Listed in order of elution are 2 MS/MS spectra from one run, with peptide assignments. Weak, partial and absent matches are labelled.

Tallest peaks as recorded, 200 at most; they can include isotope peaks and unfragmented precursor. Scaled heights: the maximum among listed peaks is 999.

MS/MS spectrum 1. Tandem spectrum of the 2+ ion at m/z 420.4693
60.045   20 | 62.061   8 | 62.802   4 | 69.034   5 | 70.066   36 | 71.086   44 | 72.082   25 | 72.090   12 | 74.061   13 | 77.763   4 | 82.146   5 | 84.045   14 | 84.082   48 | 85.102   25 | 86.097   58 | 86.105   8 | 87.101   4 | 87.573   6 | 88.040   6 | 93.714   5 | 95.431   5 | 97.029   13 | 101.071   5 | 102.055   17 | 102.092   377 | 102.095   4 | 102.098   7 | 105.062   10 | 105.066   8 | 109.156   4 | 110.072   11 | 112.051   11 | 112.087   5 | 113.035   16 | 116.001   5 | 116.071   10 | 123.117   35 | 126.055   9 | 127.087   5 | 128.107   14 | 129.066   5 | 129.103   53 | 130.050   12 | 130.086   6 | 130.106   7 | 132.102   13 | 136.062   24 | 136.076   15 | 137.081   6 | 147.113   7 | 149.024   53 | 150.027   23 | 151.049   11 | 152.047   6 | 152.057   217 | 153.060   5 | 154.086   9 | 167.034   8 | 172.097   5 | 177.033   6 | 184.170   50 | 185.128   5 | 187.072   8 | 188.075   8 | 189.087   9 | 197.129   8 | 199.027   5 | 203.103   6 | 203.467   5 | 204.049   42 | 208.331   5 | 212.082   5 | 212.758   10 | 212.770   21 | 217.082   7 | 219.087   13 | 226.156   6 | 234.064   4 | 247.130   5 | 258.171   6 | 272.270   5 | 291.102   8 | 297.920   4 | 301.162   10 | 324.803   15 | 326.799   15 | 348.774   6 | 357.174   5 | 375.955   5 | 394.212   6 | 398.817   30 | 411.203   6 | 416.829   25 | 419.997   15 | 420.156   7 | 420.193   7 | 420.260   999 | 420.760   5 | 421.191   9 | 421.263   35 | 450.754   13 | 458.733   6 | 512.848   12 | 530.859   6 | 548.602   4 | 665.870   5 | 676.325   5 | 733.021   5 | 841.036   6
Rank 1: unassigned

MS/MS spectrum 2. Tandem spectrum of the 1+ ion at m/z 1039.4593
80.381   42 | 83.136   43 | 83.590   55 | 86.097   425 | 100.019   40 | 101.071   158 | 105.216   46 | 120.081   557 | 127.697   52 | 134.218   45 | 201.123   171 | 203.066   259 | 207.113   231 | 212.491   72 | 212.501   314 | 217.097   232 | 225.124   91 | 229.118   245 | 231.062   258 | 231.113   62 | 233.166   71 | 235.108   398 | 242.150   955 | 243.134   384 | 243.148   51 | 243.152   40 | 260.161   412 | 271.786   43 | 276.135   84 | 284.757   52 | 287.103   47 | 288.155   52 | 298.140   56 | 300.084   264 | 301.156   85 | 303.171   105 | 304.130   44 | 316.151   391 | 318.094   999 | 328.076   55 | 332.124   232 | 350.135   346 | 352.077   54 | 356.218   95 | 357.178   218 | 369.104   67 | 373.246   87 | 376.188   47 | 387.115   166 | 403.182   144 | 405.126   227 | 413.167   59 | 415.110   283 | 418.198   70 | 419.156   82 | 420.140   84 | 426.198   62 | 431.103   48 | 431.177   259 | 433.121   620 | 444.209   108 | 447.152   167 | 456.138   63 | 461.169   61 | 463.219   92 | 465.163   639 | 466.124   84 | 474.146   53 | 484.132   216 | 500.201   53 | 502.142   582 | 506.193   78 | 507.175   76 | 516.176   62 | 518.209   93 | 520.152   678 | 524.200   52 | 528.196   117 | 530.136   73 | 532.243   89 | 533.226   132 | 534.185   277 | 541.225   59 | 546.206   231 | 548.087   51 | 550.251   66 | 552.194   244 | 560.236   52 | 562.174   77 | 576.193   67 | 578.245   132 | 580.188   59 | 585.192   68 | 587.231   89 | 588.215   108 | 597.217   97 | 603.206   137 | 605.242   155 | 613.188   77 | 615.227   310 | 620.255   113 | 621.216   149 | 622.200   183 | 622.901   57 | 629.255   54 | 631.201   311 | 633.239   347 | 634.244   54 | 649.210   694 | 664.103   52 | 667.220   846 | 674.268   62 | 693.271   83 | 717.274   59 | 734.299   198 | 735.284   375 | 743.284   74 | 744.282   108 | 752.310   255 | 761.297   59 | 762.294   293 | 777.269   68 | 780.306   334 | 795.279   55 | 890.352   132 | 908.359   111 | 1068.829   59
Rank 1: FSDDSDLQL [95%]
Explained peaks: 318.094 (int(SDD)), 242.150 (y2-H2O), 667.220 (b6), 649.210 (b6-H2O), 465.163 (b4), 433.121 (int(DDSD)), 120.081 (immonium F), 86.097 (immonium L/I), 260.161 (y2), 235.108 (b2), 316.151 (int(SDL)), 350.135 (b3), 780.306 (b7), 762.294 (b7-H2O), 534.185 (b5-H2O), 300.084 (int(SDD-H2O)), 431.177 (int(DSDL)), 752.310 (a7), 552.194 (b5), 207.113 (a2), 405.126 (int(SDDS)), 357.178 (int(DLQ)), 447.152 (b4-H2O), 101.071 (immonium Q), 890.352 (b8-H2O), 908.359 (b8), 444.209 (int(SDLQ)), 373.246 (y3), 298.140 (int(SDL-H2O)), 524.200 (a5), 243.152 (y2-H2O iso1)

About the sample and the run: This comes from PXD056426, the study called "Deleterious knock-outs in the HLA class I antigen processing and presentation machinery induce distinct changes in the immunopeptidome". Organism: Homo sapiens. Recorded for this sample: strain: HAP1; material: cultured cells; extract: HLA class I immunopeptides (W6/32 immunoprecipitation). These are peptides measured without any protease digest. Instrument used: Q Exactive HF. Fragmentation used: HCD.